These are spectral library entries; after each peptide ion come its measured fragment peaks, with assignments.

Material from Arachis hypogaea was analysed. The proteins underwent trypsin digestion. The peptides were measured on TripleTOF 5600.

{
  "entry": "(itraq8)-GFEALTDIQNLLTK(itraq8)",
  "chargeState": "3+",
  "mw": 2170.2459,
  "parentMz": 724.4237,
  "mz": [110.069, 136.072, 140.029, 141.096, 145.100, 147.106, 159.094, 183.144, 201.123, 201.173, 201.185, 219.191, 221.194, 226.080, 253.077, 255.082, 259.098, 305.209, 312.156, 362.225, 362.241, 451.309, 451.327, 509.304, 552.348, 552.371, 638.342, 665.429, 665.455, 709.387, 709.422, 822.503, 892.591, 905.509, 923.509, 1038.510, 1038.542, 1038.582, 1151.658, 1195.638],
  "intensity": [23, 24, 36, 20, 29, 21, 20, 19, 20, 36, 33, 57, 25, 19, 24, 93, 23, 27, 21, 28, 28, 53, 36, 32, 31, 49, 89, 29, 38, 100, 21, 28, 19, 20, 24, 39, 81, 60, 33, 21],
  "label": ["", "", "", "", "", "", "", "", "", "", "", "", "", "", "", "", "", "", "", "", "b1", "", "y1", "b2", "", "y2", "b3", "", "y3", "b4", "", "", "y5", "y13 2+", "b6", "", "b7", "", "", ""]
}
Confidence: 0.99

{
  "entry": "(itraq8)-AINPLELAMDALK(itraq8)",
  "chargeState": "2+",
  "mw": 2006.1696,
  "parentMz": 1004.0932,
  "mz": [126.053, 138.053, 168.065, 186.076, 201.180, 204.085, 219.192, 255.088, 259.091, 284.129, 305.215, 376.240, 376.257, 450.194, 451.317, 454.198, 468.213, 468.227, 489.328, 603.370, 603.388, 653.326, 664.352, 664.373, 723.417, 794.403, 942.554, 947.489, 1055.644, 1111.572, 1117.557, 1117.596, 1188.615, 1188.634, 1240.632, 1241.658, 1287.686, 1593.797, 2614.370, 2818.458],
  "intensity": [25, 71, 37, 15, 28, 100, 31, 15, 35, 39, 27, 29, 22, 16, 60, 38, 19, 18, 19, 40, 18, 21, 30, 24, 25, 17, 22, 15, 17, 17, 35, 26, 39, 27, 18, 24, 30, 16, 19, 20],
  "label": ["", "", "", "", "", "", "", "", "", "", "intact tag", "", "b1", "", "y1", "", "", "", "b2", "b3", "", "", "", "", "", "", "b6", "", "b7", "", "", "", "", "", "", "", "", "", "", ""]
}
Confidence: 0.99

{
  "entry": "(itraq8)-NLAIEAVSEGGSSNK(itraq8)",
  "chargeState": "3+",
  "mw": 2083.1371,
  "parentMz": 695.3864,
  "mz": [110.071, 136.078, 141.094, 143.100, 145.102, 147.108, 161.110, 163.103, 175.117, 201.182, 203.180, 219.189, 221.195, 227.105, 305.216, 404.282, 419.257, 451.317, 504.314, 504.347, 522.359, 532.324, 532.346, 565.350, 565.372, 575.394, 603.347, 603.375, 603.397, 652.400, 716.468, 845.490, 845.520, 853.465, 916.534, 917.565, 985.448, 1084.510, 1270.661, 1388.735],
  "intensity": [32, 18, 17, 29, 28, 20, 14, 22, 14, 64, 23, 29, 15, 14, 28, 17, 61, 40, 19, 15, 14, 46, 45, 15, 19, 14, 37, 100, 49, 21, 64, 53, 32, 25, 36, 17, 15, 19, 19, 26],
  "label": ["", "", "", "", "", "", "", "", "", "", "", "", "", "", "", "", "b1", "y1", "", "a2", "", "", "b2", "y2", "", "", "", "b3", "", "y3", "b4", "b5", "", "y6", "b6", "", "", "", "", ""]
}
Confidence: 0.99